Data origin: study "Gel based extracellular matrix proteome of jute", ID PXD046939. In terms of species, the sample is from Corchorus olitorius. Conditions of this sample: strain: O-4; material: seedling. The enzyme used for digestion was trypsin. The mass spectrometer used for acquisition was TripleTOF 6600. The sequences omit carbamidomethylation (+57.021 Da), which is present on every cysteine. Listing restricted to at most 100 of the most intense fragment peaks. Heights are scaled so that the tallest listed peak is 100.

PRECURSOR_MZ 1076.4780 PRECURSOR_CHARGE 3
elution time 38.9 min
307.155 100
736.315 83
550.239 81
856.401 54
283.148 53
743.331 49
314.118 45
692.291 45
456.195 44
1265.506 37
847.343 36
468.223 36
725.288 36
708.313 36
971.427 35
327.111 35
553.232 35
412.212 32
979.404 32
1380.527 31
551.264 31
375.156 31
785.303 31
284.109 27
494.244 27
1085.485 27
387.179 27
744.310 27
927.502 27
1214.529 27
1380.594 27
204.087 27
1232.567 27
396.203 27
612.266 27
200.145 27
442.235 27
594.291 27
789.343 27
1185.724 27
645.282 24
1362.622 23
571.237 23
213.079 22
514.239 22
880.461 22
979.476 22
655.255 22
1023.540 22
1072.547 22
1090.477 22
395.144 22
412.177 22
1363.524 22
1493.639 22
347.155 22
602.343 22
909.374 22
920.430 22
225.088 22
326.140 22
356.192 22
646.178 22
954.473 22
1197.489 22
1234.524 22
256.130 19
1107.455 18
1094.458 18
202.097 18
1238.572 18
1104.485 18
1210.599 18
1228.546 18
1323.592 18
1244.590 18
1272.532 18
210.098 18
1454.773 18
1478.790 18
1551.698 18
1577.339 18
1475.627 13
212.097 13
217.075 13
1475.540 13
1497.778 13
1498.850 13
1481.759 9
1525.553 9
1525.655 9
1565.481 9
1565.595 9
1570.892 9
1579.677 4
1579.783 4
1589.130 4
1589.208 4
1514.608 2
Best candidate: DPTEQTAIDNFM(+15.99)VQQLDGTQNEWGWCK
Confidence: almost certain
Modified residues: oxidation on M12; Formula: C138H203N37O49S2; Calculated monoisotopic mass: 3226.3972 Da; Intensity explained: 36%; Protein: phosphopyruvate hydratase (COLO4_29824, A0A1R3HD25); Residues: 83-109; Observed mass: 3226.412 Da; Order not shown by the fragments: D1-P2, T3-Q5, T6-A7, M12-Q15, G18-T19, N21-E22, G24-W25, C26-K27
What each peak is: 213.079 b2 | 307.155 y2 | 356.192 int VQQ | 550.239 y4 | 553.232 b5-H2O | 571.237 b5 | 655.255 b6-NH3 | 725.288 b7-H2O | 736.315 y5 | 743.331 b7 | 847.343 y6-H2O | 856.401 b8 | 971.427 b9 | 979.404 y7 | 1085.485 b10 | 1090.477 y8-NH3 | 1107.455 y8 | 1214.529 b11-H2O | 1232.567 b11 | 1234.524 y20-NH3++ | 1265.506 y10 | 1363.524 y11-NH3 | 1380.594 y11 | 1475.627 y12-H2O | 1493.639 y12